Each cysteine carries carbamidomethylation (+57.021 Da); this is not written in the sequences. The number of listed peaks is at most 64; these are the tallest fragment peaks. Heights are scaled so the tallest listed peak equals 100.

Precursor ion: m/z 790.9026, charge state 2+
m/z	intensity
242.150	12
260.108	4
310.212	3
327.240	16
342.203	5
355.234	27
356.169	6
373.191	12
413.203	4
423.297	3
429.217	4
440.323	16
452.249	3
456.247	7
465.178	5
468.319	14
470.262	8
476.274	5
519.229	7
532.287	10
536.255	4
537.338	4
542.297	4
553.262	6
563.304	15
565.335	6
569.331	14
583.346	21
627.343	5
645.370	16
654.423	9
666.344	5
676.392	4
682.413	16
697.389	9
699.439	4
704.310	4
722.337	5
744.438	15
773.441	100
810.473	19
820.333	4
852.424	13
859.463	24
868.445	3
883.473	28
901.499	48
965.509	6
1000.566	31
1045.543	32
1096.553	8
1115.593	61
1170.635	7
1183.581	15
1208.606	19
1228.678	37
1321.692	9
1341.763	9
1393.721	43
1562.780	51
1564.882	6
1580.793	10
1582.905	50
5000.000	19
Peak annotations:
y9: 1045.543
y8: 859.463
y10: 1208.606
y6: 645.370
y7: 744.438
b3: 373.191
prec: 1580.793
y5: 532.287
y11: 1321.692
b4-NH3: 519.229
b3-NH3: 356.169
b5: 722.337
b4: 536.255
b6-NH3: 820.333
b2: 260.108
ID: QMLYWDVINGVSR
Chance of being right: 99%
Formula: C71H109N19O20S; Error: +5.7 ppm; Measured neutral mass: 1579.791 Da; Residues the ladder does not order: Q1-M2, N9-R13

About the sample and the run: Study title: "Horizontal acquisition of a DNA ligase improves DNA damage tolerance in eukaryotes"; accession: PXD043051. The analysed material came from Adineta vaga. Conditions of this sample: material: whole animal soluble protein extract. Enzymatic digestion was performed using trypsin. Spectra from timsTOF Pro.